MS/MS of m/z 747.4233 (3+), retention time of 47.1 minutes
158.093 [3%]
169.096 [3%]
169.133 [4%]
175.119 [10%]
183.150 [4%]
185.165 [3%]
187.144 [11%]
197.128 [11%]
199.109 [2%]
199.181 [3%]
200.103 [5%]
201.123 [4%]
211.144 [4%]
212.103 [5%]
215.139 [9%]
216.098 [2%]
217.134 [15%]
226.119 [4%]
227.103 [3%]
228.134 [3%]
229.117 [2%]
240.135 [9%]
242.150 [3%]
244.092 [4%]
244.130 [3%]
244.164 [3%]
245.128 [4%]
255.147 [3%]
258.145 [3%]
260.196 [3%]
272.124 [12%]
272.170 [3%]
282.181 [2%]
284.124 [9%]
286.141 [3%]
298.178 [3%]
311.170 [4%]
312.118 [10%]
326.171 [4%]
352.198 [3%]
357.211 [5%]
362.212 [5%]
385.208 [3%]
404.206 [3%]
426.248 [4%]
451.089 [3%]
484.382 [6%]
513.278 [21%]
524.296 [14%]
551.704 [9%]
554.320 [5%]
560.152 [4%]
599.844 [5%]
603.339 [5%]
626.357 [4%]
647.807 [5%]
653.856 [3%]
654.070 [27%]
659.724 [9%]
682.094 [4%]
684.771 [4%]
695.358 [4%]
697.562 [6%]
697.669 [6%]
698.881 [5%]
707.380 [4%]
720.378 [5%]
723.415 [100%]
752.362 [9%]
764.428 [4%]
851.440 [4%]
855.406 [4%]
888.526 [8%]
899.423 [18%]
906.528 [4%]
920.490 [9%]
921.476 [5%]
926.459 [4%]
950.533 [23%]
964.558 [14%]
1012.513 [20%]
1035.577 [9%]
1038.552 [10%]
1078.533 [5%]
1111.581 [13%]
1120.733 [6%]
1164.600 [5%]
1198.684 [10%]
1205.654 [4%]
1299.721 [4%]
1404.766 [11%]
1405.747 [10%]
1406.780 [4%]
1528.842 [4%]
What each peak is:
y1: 175.12
y2: 272.17
y4: 426.25
y5: 513.28
y6: 626.36
y7: 723.42
y7^2+: 362.21
y10: 964.56
y17^2+: 764.43
b2: 215.14
b12: 1205.65
b12^2+: 603.34
b15: 1404.77
y1-NH3: 158.09
y2-NH3: 255.15
y3-NH3: 352.20
b2-H2O: 197.13
a2: 187.14
int(AAG): 200.10
int(GPG): 212.10
int(LSG-H2O): 240.14
int(GLA): 242.15
int(LSG): 258.15
int(ALP): 282.18
int(PLS): 298.18
Sequences that fit:
#1 ITYVVHPGPGLAAGALPLSGPPR | 0.99
Modified residues: none
Molecular formula: C104H166N28O27
Precursor error: +0.2 ppm
From protein: Latent-transforming growth factor beta-binding protein 1 (LTBP1, Q14766)
Protein's organism: Homo sapiens
Order taken from the database: I1-T2, Y3-H6, P7-A12, G14-A15, G20-P21

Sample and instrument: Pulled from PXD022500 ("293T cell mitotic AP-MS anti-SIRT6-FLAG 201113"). Species: Homo sapiens. Experimental condition: strain: HEK293T; material: cells; treatment: paclitaxel (mitotic arrest); time: mitosis; medium: DMEM with 10% fetal bovine serum; extract: anti-FLAG immunoprecipitation, in-gel digest. Protease used: trypsin. Measured on Q Exactive HF (HCD).